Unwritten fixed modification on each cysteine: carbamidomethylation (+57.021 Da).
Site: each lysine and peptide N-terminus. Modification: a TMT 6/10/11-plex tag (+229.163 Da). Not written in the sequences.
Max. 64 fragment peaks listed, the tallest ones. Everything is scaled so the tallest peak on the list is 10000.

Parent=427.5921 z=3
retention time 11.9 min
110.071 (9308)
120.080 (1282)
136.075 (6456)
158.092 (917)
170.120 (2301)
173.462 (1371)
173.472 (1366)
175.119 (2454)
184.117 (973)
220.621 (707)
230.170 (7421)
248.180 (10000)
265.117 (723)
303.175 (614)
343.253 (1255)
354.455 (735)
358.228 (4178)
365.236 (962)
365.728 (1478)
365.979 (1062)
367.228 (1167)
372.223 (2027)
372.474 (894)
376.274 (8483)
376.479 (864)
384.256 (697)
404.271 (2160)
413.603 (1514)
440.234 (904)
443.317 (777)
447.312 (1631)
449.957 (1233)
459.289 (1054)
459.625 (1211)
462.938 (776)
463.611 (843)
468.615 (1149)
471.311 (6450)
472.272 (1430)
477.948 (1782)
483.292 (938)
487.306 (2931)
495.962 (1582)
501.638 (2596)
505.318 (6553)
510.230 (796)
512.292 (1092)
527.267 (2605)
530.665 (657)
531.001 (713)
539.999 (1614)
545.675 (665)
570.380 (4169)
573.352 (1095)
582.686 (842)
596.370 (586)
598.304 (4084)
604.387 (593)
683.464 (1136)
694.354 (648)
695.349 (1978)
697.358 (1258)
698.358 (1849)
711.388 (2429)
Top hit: QLVLASHQR 0.99
Mods: only the fixed ones
Elemental formula: C53[13C]4H98N17[15N]O15
Backbone bonds with an ion: 8 of 8
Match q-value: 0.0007
Organism: Chaetomium thermophilum
Residues the ladder does not order: none
Labelled peaks: 110.071: Imm-H, 158.092: y1-NH3, 175.119: y1, 220.621: y3^2, 230.170: cleaved tag, 303.175: y2, 358.228: b1, 440.234: y3, 443.317: a2, 471.311: b2, 527.267: y4, 570.380: b3, 598.304: y5, 683.464: b4, 711.388: y6

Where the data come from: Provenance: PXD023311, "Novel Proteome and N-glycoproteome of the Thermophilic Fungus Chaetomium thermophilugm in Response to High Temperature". The sample under study is from Thermochaetoides thermophila. Sample details: strain: CGMCC 3.17990; material: mycelium; medium: CCM medium; time: 3 days growth; temperature: 30, 50 and 55 °C mixed in one TMT set; fraction: 10. Protease for the digest: trypsin. Fragmentation was carried out by HCD, with Q Exactive Plus as the instrument.